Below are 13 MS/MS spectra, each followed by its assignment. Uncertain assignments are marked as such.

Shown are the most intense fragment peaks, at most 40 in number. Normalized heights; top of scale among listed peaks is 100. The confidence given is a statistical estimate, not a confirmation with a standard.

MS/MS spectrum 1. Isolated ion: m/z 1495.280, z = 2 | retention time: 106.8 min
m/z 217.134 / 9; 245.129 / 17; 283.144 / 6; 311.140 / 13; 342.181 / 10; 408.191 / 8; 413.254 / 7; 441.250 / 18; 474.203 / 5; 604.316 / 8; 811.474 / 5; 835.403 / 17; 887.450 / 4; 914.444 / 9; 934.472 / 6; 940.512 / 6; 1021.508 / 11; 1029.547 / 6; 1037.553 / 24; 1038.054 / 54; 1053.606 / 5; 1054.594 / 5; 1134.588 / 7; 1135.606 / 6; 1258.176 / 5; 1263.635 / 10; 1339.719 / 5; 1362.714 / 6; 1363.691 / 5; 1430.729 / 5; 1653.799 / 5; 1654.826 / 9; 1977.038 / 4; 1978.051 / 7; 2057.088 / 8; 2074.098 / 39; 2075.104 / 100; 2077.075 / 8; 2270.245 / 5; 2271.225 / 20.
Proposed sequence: YFYPFPVPPLLYQVELSVGGQQFNGK at M+2
Probability correct: 0.98
Other possibilities: none
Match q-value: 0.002
Order not shown by the fragments: Y1-F2, P4-F5, P6-V7, Y12-Q13, G19-K26
Ion assignments:
283.14 a2
311.14 b2
342.18 int. PFP
408.19 int. FYP
441.25 int. PFPV
474.20 b3
835.40 y8
914.44 b7
934.47 y9
940.51 y17(2+)
1021.51 y10
1037.55 y19(2+)
1038.05 y19(2+) isotope
1134.59 y11
1135.61 y21(2+)
1263.64 y12
1362.71 y13
1653.80 y15
1977.04 y18
1978.05 y18 isotope
2057.09 y19-NH3
2074.10 y19
2075.10 y19 isotope
2270.25 y21

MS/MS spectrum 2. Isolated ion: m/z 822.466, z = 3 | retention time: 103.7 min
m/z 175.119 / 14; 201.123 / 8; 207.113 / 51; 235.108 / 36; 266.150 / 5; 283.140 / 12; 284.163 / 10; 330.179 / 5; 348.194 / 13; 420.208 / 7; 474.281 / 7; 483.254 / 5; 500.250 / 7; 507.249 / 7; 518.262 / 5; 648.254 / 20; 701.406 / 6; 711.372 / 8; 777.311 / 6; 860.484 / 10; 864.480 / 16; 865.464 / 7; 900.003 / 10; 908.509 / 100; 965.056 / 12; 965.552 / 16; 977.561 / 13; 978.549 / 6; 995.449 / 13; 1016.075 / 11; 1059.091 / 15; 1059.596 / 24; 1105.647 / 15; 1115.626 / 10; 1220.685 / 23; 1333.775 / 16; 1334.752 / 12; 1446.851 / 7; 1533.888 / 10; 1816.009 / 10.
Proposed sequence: SFLSTLPGQSLIDKLYNIWIR at M+1
Probability correct: 0.99
Other possibilities: none
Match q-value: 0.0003
Order not shown by the fragments: S1-F2, S4-T5, P7-Q9, N17-I18, W19-I20
Ion assignments:
175.12 y1
201.12 int. LS
207.11 a2
235.11 b2
283.14 int. PGQ
330.18 b3-H2O
348.19 b3
474.28 y3
483.25 int. PGQSL
518.26 b5-H2O
701.41 y5
864.48 y6
900.00 y15-NH3(2+)
908.51 y15(2+)
965.06 y16(2+)
965.55 y16(2+) isotope
977.56 y7
1059.09 y18(2+)
1059.60 y18(2+) isotope
1105.65 y8
1115.63 y19(2+)
1220.69 y9
1333.78 y10
1446.85 y11
1533.89 y12
1816.01 y15

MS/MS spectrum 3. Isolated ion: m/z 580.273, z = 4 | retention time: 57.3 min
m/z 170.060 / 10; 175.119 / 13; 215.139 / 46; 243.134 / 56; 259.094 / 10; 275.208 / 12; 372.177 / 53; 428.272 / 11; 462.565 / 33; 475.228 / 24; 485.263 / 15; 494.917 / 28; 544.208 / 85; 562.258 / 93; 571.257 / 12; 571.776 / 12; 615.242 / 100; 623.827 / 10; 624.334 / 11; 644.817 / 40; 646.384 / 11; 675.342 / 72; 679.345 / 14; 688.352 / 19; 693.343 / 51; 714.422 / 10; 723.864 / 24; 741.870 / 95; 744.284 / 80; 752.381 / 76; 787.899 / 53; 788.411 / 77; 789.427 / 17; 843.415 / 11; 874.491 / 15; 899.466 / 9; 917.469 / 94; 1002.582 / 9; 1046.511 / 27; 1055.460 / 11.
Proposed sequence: M[Oxidation]LAD[Dehydrated]DAEAGAEDEKEVEELKK
Probability correct: 0.40
Other possibilities: M[Oxidation]LADD[Dehydrated]AEAGAEDEKEVEELKK, probability 0.40; M[Oxidation]LADDAE[Dehydrated]AGAEDEKEVEELKK, probability 0.10
These differ only in where the modification sits.
Ion assignments (best match):
275.21 y2
372.18 int. EEL
544.21 b5
615.24 b6
623.83 y10(2+)
624.33 y10(2+) isotope
646.38 y5
679.35 y11-H2O(2+)
688.35 y11(2+)
723.86 y12(2+)
744.28 b7
752.38 y13(2+)
787.90 y14(2+)
843.42 y15-H2O(2+)
874.49 y7
1002.58 y8

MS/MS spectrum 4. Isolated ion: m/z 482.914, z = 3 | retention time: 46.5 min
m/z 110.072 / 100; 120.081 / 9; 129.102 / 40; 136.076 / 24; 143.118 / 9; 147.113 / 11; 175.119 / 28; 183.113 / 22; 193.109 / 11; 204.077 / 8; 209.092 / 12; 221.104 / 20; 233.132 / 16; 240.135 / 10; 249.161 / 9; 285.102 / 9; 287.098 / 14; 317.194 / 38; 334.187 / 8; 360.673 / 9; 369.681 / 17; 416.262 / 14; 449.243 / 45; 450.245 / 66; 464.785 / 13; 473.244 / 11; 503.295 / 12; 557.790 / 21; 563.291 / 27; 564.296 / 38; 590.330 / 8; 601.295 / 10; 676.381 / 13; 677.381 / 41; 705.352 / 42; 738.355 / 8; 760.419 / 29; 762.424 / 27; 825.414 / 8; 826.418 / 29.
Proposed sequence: [Glu->pyro-Glu]-EPLYEKDSSVAAR
Probability correct: 0.65
Other possibilities: none
Ion assignments:
136.08 imm. Y
175.12 y1
209.09 b2
317.19 y3
416.26 y4
473.24 y9-NH3(2+)
503.30 y5
563.29 y10(2+)
590.33 y6
601.30 b11(2+)
705.35 y7

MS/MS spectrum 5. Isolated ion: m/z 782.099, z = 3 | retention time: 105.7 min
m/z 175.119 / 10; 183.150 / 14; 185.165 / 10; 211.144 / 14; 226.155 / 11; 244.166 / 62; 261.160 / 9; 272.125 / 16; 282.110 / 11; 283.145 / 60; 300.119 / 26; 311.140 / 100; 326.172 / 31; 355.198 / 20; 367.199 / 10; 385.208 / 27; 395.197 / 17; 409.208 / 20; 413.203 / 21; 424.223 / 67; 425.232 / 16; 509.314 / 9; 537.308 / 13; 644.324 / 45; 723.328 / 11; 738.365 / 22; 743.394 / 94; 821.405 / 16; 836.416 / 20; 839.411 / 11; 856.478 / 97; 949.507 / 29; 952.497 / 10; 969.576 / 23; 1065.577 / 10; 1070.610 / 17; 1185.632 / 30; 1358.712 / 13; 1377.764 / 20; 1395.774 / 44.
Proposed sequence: YFILPDSLPLDTLLVD[Carbamidomethyl]VEPK
Probability correct: 0.55
Other possibilities: YFILPDSLPLDTLLVDVE[Carbamidomethyl]PK, probability 0.15
These differ only in where the modification sits.
Ion assignments (best match):
183.15 int. LP-CO
211.14 int. LP
226.16 y2-H2O
244.17 y2
261.16 int. FI
272.13 int. VD[Carbamidomethyl]
282.11 int. PDS-H2O
283.15 a2
300.12 int. PDS
311.14 b2
326.17 int. LPD
355.20 y3-H2O
385.21 int. LVD[Carbamidomethyl]
413.20 int. LPDS
424.22 b3
509.31 a4
537.31 b4
644.32 y5
743.39 y6
836.42 b7
856.48 y7
949.51 b8
1070.61 y9
1185.63 y10
1377.76 y12-H2O
1395.77 y12

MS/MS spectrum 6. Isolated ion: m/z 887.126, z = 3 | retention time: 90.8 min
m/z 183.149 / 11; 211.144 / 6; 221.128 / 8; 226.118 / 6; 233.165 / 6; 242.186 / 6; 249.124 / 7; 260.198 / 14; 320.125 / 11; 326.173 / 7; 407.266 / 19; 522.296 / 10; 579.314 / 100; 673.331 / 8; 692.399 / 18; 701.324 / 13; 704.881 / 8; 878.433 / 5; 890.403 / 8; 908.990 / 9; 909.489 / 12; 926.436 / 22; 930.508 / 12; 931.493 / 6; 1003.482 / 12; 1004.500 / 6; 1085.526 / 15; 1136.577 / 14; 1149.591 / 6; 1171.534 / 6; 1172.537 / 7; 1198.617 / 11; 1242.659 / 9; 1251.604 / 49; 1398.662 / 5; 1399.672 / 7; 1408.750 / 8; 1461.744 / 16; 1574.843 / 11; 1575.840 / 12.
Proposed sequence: FTISDHPQPIDPLLKNC[Trioxidation]IGDFLK
Probability correct: 0.80
Other possibilities: none
Ion assignments:
183.15 int. PI-CO
211.14 int. PI
221.13 a2
226.12 int. PQ
242.19 y2-H2O
249.12 b2
260.20 y2
320.13 int. GDF
326.17 int. PID
407.27 y3
522.30 y4
579.31 y5
673.33 a6
692.40 y6
701.32 b6
704.88 y12(2+)
908.99 b16(2+)
909.49 b16(2+) isotope
926.44 b8
931.49 y16(2+)
1085.53 y9
1136.58 b10
1149.59 y20(2+)
1198.62 y10
1251.60 b11
1408.75 y12
1461.74 b13
1574.84 b14
1575.84 b14 isotope

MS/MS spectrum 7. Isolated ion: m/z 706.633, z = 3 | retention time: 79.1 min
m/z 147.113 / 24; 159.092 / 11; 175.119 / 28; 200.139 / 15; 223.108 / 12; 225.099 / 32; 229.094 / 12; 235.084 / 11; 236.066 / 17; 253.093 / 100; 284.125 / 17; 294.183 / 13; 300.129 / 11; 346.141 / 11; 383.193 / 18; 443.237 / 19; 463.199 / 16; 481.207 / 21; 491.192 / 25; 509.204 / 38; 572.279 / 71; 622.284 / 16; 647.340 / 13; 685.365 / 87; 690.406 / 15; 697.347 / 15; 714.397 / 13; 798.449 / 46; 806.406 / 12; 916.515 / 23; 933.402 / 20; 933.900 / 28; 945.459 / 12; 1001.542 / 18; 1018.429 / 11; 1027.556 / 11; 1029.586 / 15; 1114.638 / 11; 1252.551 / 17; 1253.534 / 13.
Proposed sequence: DHPESYHSFM[Dioxidation]WNNFFK
Probability correct: 0.25
Other possibilities: DHPESYHSFMW[Dioxidation]NNFFK, probability 0.15
These differ only in where the modification sits.
Ion assignments (best match):
147.11 y1
159.09 imm. W
225.10 a2
235.08 b2-H2O
253.09 b2
294.18 y2
933.40 y14(2+)
933.90 y14(2+) isotope
1252.55 y9

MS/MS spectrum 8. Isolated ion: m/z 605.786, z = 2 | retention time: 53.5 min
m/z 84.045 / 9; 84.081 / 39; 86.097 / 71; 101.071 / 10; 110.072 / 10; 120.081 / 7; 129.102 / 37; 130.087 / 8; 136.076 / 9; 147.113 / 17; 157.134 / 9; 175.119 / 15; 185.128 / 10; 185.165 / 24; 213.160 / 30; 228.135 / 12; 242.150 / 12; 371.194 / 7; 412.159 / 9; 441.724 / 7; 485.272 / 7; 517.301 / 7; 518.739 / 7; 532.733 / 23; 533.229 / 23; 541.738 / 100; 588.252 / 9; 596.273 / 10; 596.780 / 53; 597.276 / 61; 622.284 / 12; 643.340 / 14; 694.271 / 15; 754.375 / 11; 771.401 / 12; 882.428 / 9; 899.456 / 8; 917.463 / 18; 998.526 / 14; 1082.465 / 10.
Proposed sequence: IQEVADELQK + a calcium ion in place of two protons (+37.947 Da) (site open)
Probability correct: 0.35
Other possibilities: none
Ion assignments:
84.05 imm. E-H2O
84.08 imm. K-NH3
86.10 imm. L/I
101.07 imm. Q
129.10 y1-H2O
130.09 y1-NH3
147.11 y1
242.15 b2
371.19 b3
517.30 y4
596.78 precursor-H2O(2+)
597.28 precursor-NH3(2+)
694.27 b6

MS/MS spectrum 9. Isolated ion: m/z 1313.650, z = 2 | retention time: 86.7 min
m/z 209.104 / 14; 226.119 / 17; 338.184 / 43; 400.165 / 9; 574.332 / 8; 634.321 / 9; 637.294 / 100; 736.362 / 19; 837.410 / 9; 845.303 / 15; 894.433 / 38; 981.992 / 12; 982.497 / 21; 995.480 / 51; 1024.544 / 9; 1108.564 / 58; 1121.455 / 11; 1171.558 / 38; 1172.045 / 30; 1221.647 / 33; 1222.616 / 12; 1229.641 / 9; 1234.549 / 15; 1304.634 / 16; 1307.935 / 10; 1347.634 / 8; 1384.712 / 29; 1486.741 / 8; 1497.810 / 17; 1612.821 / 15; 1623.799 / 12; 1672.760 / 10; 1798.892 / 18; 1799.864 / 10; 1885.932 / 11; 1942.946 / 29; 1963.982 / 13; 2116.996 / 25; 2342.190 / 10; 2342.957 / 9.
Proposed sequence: IFGESEPEIHEQHWFWIGLN[Deamidated]R at M+1
Probability correct: 0.25
Other possibilities: ARGSAIDEDIVTRVAEEM[Oxidation]TFFPR, probability 0.15; IFGESEPEIHEQ[Deamidated]HWFWIGLNR at M+1, probability 0.05
Ion assignments (best match):
981.99 y15(2+)
982.50 y15(2+) isotope
1229.64 y9
1304.63 precursor-NH3(2+)
1486.74 y11
1623.80 y12

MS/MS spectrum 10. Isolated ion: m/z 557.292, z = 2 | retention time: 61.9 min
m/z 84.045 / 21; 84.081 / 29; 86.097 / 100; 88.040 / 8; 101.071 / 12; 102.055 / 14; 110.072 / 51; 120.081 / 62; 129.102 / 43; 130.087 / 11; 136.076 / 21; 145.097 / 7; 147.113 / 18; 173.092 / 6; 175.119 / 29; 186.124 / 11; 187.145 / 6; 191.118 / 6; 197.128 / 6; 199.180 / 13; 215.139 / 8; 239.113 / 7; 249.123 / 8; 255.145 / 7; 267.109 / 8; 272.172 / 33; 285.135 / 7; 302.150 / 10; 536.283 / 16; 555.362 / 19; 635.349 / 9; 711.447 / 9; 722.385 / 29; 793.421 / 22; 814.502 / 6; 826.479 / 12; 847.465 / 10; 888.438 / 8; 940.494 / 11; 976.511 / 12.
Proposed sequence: ATFASVTYPR at M+1
Probability correct: 0.99
Other possibilities: none
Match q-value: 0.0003
Order not shown by the fragments: A1-T2, T7-Y8
Ion assignments:
120.08 imm. F
136.08 imm. Y
145.10 a2
173.09 b2
175.12 y1
255.15 y2-NH3
272.17 y2
302.15 b3-H2O
536.28 y4
635.35 y5
722.39 y6
793.42 y7
940.49 y8

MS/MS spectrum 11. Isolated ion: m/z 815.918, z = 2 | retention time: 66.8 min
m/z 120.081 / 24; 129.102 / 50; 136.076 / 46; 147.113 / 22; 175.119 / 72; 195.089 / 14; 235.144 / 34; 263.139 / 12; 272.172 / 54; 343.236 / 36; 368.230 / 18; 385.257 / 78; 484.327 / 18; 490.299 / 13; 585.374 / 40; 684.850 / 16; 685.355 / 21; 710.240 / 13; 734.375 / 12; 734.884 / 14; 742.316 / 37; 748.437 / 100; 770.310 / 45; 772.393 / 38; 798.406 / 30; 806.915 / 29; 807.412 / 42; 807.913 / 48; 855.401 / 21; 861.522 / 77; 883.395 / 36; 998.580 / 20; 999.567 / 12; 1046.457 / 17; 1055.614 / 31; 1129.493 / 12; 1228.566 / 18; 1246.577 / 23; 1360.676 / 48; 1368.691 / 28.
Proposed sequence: YVD[Dehydrated]SEGHLYTVPIR
Probability correct: 0.45
Other possibilities: YVDSE[Dehydrated]GHLYTVPIR, probability 0.25; YVDS[Dehydrated]EGHLYTVPIR, probability 0.20
These differ only in where the modification sits.
Ion assignments (best match):
136.08 imm. Y
175.12 y1
195.09 int. GH
235.14 a2
263.14 b2
368.23 y3-NH3
385.26 y3
484.33 y4
585.37 y5
684.85 y12(2+)
685.36 y12(2+) isotope
742.32 a7
748.44 y6
770.31 b7
806.92 precursor-H2O(2+)
807.41 precursor-H2O(2+) isotope
807.91 precursor-H2O(2+) 2nd isotope
855.40 a8
861.52 y7
883.40 b8
998.58 y8
1046.46 b9
1129.49 b10-H2O
1228.57 b11-H2O
1246.58 b11
1368.69 y12

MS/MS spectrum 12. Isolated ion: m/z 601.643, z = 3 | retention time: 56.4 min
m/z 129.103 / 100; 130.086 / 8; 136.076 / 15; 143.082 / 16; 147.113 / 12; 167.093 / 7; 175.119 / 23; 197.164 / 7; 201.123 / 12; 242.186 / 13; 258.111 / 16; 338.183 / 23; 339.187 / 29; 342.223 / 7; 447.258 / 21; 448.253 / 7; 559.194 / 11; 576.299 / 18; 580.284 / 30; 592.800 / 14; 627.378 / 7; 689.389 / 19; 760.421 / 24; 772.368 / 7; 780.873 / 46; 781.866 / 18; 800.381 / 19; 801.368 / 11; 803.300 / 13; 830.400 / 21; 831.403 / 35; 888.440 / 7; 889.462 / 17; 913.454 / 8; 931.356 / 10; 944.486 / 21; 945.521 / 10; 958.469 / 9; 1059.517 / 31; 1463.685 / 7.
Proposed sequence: KLPSDSGDLEALEGKDK at M+1
Probability correct: 0.99
Other possibilities: none
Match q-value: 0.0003
Order not shown by the fragments: K1-L2, S4-D8, G14-D16
Ion assignments:
129.10 y1-H2O
130.09 y1-NH3
147.11 y1
242.19 b2
447.26 y4
576.30 y5
689.39 y6
760.42 y7
772.37 y15-NH3(2+)
780.87 y15(2+)
800.38 b8
889.46 y8
913.45 b9
1463.69 y14

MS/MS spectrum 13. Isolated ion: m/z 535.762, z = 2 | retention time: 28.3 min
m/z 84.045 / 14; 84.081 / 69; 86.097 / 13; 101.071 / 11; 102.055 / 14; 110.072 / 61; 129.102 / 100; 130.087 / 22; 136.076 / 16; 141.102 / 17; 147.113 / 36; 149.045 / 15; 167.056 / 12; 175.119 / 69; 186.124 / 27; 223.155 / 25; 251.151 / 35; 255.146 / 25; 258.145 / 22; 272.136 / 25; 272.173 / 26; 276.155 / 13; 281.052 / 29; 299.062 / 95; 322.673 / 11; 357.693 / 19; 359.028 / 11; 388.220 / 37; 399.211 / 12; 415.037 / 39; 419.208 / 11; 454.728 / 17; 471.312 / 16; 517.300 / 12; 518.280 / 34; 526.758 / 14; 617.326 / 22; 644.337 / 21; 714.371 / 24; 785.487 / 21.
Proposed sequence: GSET[Dehydrated]PGATPGSK
Probability correct: 0.35
Other possibilities: none
Ion assignments:
84.05 imm. E-H2O
84.08 imm. K-NH3
102.06 imm. E
129.10 y1-H2O
130.09 y1-NH3
147.11 y1
357.69 y8(2+)
388.22 y4
399.21 y9(2+)
454.73 y10-H2O(2+)
526.76 precursor-H2O(2+)
617.33 y7

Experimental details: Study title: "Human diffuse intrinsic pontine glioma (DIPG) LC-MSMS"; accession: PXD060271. Organism(s): Homo sapiens. Proteolysis was carried out with trypsin. MS2 spectra: HCD, acquired on Q Exactive HF.